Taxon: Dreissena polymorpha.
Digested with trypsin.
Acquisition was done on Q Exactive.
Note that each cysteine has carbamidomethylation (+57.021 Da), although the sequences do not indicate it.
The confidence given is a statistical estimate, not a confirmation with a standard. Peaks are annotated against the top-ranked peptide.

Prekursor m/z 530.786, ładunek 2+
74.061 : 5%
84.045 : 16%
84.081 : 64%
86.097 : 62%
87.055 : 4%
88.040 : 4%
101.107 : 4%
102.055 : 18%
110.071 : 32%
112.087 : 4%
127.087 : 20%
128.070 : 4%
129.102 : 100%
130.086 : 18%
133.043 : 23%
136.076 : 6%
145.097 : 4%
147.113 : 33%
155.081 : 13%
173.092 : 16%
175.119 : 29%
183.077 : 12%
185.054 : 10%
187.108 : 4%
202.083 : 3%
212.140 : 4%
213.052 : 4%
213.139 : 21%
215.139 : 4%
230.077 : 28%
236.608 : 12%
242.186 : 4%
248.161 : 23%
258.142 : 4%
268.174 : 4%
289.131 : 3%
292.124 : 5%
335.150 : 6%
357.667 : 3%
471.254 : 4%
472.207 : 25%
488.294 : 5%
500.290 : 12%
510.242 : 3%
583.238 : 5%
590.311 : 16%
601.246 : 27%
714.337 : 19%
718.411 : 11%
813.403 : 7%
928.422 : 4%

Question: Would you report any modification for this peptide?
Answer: Negative.

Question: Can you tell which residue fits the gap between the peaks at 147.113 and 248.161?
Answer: The distance between the peaks is 101.048, which fits the residue mass of threonine (T), 101.048.

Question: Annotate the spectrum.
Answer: 147.11: y1, 248.16: y2, 590.31: y5, 718.41: y6, 230.08: b2, 471.25: b4, 813.40: b7, 129.10: y1-18, 130.09: y1-17, 213.05: b2-17, 88.04: a1, 202.08: a2, 74.06: imm. T, 84.08: imm. K-17, 86.10: imm. L/I, 87.06: imm. N, 101.11: imm. K

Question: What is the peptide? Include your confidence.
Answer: DNLKLNDTK, probability 95%

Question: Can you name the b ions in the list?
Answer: b2, b4 and b7.

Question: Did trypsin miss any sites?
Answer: 1: after K4.

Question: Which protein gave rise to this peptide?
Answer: Cation-transporting P-type ATPase N-terminal domain-containing protein (DPMN_121501, A0A9D4JTL6), residues 803 to 811.